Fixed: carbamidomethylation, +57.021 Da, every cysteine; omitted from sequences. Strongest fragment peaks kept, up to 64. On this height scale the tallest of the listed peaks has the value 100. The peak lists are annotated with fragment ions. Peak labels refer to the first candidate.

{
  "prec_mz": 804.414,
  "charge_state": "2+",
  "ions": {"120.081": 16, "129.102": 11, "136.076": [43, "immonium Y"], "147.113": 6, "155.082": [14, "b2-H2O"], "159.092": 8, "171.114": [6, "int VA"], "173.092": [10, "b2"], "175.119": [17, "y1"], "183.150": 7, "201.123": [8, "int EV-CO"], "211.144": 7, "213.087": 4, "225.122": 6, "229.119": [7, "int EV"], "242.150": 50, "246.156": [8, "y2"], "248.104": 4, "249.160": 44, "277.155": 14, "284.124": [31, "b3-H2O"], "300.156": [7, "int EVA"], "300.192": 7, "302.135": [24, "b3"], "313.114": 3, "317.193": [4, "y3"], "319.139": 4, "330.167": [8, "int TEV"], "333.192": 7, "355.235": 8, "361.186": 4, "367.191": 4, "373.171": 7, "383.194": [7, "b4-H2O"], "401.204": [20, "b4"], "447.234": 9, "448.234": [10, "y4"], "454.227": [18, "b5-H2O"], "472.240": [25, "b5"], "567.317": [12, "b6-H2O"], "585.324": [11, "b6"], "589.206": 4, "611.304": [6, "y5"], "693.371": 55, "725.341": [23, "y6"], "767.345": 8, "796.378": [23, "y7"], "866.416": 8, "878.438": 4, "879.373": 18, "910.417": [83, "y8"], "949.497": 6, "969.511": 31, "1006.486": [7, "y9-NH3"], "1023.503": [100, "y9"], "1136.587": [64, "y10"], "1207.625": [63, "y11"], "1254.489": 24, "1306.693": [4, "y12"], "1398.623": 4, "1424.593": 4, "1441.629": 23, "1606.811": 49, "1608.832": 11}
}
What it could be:
- ATEVAILNANYMAAR	near certain
PTMs: none
Molecular formula: C69H114N20O22S
Cleavages seen: 13 of 14
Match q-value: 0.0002
Protein match: Glycine dehydrogenase C-terminal domain-containing protein (NEMVEDRAFT_v1g203293, A7RWQ5)
Neutral mass: 1606.813 Da
Residues the ladder does not order: A1-T2

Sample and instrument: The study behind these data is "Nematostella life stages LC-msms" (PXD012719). Organism of origin: Nematostella vectensis. Digestion protease: trypsin. Spectrometer: Q Exactive. Charge deconvolution was applied to those fragments whose charge was readable.